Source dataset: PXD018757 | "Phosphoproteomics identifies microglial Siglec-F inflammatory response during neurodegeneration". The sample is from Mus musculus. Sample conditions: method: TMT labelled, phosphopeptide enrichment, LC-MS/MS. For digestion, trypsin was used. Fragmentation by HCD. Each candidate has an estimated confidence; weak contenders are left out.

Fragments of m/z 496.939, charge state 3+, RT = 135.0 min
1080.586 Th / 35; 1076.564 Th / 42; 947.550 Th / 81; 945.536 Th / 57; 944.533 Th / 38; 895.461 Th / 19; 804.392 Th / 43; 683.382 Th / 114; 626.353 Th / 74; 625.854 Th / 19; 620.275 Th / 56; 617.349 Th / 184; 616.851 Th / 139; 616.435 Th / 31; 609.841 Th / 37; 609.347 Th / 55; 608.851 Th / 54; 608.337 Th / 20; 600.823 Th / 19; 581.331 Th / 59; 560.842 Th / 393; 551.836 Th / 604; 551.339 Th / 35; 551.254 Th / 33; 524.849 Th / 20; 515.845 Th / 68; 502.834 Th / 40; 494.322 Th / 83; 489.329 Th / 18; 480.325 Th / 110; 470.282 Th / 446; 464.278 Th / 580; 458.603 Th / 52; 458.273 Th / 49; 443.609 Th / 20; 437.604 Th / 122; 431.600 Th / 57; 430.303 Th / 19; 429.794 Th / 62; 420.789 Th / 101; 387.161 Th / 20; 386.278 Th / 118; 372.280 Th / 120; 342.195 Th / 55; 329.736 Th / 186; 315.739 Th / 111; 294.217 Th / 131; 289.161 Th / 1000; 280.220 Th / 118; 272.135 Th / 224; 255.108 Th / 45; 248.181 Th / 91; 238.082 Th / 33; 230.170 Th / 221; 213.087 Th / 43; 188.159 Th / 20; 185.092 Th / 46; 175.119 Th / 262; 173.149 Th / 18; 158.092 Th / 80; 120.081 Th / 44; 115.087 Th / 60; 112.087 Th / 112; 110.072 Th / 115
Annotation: y1 (175.119) | y2 (289.161) | y4 (551.254) | b1²⁺ (294.217) | b2²⁺ (329.736) | b3²⁺ (386.278) | b6²⁺ (600.823) | y1-NH3 (158.092) | y2-NH3 (272.135) | y3-NH3 (387.161) | y5-H3PO4 (620.275) | y7-H3PO4 (804.392) | b4-H3PO4²⁺ (420.789) | b5-H3PO4²⁺ (494.322) | b6-H3PO4²⁺ (551.836) | b7-H3PO4²⁺ (608.851) | p-H3PO4³⁺ (464.278) | immonium R-NH3 (112.087) | immonium F (120.081) | tag ion (230.170) | b7-H3PO4²⁺+i (609.347)
Peptide call: [TMT6plex]-K[TMT6plex]ALS[Phospho]FDNR (99%)
Calculated mass: 1487.7903 Da | Matched intensity: 55% | Cleavages seen: 6 of 7 | Protein match: Protein kinase C epsilon type (Prkce, P16054) | Residues: 365-372 | Residues the ladder does not order: F5-D6